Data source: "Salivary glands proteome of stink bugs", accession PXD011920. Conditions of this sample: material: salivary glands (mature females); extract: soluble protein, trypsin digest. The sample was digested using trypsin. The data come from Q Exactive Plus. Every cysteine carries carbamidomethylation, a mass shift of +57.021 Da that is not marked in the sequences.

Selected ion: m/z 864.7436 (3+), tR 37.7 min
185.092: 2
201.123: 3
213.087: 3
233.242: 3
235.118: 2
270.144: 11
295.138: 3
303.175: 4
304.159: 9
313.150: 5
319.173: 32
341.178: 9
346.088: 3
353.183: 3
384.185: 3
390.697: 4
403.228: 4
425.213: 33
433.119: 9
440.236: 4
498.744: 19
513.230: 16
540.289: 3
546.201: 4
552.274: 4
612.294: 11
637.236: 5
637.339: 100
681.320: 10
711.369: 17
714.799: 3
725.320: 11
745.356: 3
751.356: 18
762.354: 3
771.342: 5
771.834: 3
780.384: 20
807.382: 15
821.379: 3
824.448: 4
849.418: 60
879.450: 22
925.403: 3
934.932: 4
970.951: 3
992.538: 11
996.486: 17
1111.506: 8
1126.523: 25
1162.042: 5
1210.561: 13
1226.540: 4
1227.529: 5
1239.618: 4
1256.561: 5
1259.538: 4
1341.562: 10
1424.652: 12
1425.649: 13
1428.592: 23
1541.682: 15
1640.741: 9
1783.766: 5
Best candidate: TAPAPSQAEVVLSDDDFPDPHVER
ID confidence: 0.99
Mods: none; Mass error: -1.9 ppm; Share of listed intensity explained: 71%; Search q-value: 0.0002; Order not shown by the fragments: T1-A2, P5-A8, E9-V10, P18-D19, E23-R24
Fragment ions: 304.159 [y2+], 403.228 [y3+], 540.289 [y4+], 637.339 [y5+], 319.173 [y5++], 849.418 [y7+], 425.213 [y7++], 996.486 [y8+], 498.744 [y8++], 1111.506 [y9+], 1226.540 [y10+], 1341.562 [y11+], 1428.592 [y12+], 714.799 [y12++], 1541.682 [y13+], 771.342 [y13++], 1640.741 [y14+], 934.932 [y16++], 1126.523 [y20++], 1162.042 [y21++], 1210.561 [y22++], 807.382 [y22+++], 270.144 [b3+], 341.178 [b4+], 185.092 [int(PS)], 201.123 [int(LS)], 213.087 [int(PD)], 235.118 [int(PH)], 295.138 [int(PSQ-H2O)], 313.150 [int(PSQ)], 346.088 [int(DDD)], 384.185 [int(APSQ)], 433.119 [int(SDDD)], 513.230 [int(PSQAE)], 552.274 [int(PAPSQA)], 612.294 [int(PSQAEV)]